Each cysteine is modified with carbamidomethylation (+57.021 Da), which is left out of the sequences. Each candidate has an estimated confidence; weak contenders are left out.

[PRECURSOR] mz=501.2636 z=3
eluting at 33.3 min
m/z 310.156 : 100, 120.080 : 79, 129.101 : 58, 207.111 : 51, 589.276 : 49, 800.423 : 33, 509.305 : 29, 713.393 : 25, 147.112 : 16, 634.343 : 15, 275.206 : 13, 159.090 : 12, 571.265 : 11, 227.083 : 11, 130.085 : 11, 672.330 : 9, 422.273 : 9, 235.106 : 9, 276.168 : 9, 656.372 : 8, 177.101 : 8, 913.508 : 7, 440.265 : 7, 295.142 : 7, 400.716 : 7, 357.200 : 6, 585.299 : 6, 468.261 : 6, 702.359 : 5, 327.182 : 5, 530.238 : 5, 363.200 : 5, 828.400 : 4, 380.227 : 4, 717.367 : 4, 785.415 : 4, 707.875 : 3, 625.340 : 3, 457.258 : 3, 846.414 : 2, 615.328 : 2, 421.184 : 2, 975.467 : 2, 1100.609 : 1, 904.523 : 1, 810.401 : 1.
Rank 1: SFK[+226.0776]LSGFSFKK
Estimated probability: 90%
Mods: biotinylation on K3 | Theoretical neutral mass: 1500.7799 Da | Mass error: -7.3 ppm | Bonds covered: 10 of 10 | Precursor neutral mass: 1500.769 Da | Residues whose order the peaks leave open: none
Identified fragments: 120.08 -> F immonium | 129.10 -> y1-H2O | 207.11 -> a2 | 589.28 -> b3 | 800.42 -> y7 | 509.31 -> y4 | 713.39 -> y6 | 147.11 -> y1 | 634.34 -> y9^2+ | 275.21 -> y2 | 571.27 -> b3-H2O | 130.09 -> y1-NH3 | 422.27 -> y3 | 235.11 -> b2 | 276.17 -> FK internal | 656.37 -> y5 | 913.51 -> y8 | 440.27 -> K[+226.0776]L-CO internal | 295.14 -> b3^2+ | 400.72 -> y7^2+ | 357.20 -> y6^2+ | 468.26 -> K[+226.0776]L internal | 702.36 -> b4 | 363.20 -> SFK internal | 828.40 -> b6-H2O | 707.88 -> y10^2+ | 625.34 -> y9-H2O^2+ | 457.26 -> y8^2+ | 846.41 -> b6 | 615.33 -> FK[+226.0776]L internal | 975.47 -> b7-H2O

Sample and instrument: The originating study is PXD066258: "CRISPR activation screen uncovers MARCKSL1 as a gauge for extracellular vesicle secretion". The biological material was derived from Homo sapiens. Digestion was done with trypsin. These are HCD spectra.